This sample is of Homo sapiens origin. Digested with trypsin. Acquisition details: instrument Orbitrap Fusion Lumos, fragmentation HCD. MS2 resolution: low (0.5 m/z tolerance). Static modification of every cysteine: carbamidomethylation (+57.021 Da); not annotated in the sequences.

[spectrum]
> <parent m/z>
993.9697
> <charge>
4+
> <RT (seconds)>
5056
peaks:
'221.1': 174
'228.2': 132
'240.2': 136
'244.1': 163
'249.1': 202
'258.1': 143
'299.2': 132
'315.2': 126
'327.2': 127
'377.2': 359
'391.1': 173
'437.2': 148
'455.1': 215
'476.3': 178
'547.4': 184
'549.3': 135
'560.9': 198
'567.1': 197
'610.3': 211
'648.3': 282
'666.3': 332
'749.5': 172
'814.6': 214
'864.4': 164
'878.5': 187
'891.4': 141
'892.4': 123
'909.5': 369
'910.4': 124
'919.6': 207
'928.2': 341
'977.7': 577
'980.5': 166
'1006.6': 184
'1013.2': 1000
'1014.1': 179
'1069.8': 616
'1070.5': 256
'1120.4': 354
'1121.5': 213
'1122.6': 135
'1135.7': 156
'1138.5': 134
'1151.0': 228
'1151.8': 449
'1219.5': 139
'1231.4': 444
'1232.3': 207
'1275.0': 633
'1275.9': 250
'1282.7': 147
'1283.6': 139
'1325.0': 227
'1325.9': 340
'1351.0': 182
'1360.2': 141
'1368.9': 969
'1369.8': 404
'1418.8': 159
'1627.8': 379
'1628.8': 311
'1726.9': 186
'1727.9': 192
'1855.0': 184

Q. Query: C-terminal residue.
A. Lysine, written K.

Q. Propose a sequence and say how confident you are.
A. FTCSAVNEAGTVSTSCYLAVQVSEEFEKETTAVTEK (prob. 99%)

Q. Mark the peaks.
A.
221.1	a2
249.1	b2
258.1	y2-H2O
377.2	y3
391.1	b3-H2O
476.3	y4
547.4	y5
549.3	b5-H2O
567.1	b5
648.3	b6-H2O or y6
666.3	b6
749.5	y7
814.6	y14++
878.5	y8
891.4	b8-H2O
909.5	b8
910.4	b8 13C
928.2	y16++
977.7	y17++
980.5	b9
1006.6	y9
1013.2	y18++
1069.8	y19++
1120.4	b11-H2O
1135.7	y10
1138.5	b11
1151.0	y20++
1219.5	b12-H2O
1231.4	y21++
1275.0	y22++
1282.7	y11
1283.6	y11 13C
1325.0	y23++
1368.9	y24++
1627.8	y14
1628.8	y14 13C
1726.9	y15
1727.9	y15 13C
1855.0	y16

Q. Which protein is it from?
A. Titin (TTN, Q8WZ42), residues 1013 to 1048.

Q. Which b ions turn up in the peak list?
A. b2, b5, b6, b8, b9 and b11.